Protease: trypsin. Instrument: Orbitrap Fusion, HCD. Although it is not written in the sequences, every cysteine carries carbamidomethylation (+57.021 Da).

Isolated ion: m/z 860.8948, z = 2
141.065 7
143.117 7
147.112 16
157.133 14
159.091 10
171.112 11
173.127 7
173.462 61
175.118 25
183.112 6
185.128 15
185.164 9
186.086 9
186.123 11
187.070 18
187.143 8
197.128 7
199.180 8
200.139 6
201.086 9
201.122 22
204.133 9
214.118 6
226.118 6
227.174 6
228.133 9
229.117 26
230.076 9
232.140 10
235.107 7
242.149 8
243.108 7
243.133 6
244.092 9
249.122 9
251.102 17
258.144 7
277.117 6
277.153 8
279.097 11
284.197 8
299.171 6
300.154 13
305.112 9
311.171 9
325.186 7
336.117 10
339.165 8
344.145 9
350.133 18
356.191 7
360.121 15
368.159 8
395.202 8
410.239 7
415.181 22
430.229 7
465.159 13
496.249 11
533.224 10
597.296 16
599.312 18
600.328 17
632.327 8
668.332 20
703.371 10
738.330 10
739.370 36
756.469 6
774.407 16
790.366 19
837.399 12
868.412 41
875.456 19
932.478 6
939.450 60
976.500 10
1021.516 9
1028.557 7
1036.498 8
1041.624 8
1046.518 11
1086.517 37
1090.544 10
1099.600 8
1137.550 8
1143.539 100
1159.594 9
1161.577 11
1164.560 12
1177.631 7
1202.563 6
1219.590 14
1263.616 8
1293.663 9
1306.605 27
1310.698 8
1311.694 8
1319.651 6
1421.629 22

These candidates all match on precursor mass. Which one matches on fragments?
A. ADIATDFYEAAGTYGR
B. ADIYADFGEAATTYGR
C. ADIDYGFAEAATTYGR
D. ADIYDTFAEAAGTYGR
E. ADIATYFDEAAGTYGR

Answer: C
Matched b and y ions per candidate: 7 for A, 11 for B, 16 for C, 8 for D and 7 for E.

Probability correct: 99%
Matched peaks:
y11 1143.539
y9 939.450
y8 868.412
y10 1086.517
y7 739.370
y12 1306.605
y1 175.118
y13 1421.629
b4 415.181
y6 668.332
b2 187.070
y5 597.296
b3 300.154
y4 496.249
int DYG 336.117
y2 232.140
int DID 344.145
int YGF 368.159
y3 395.202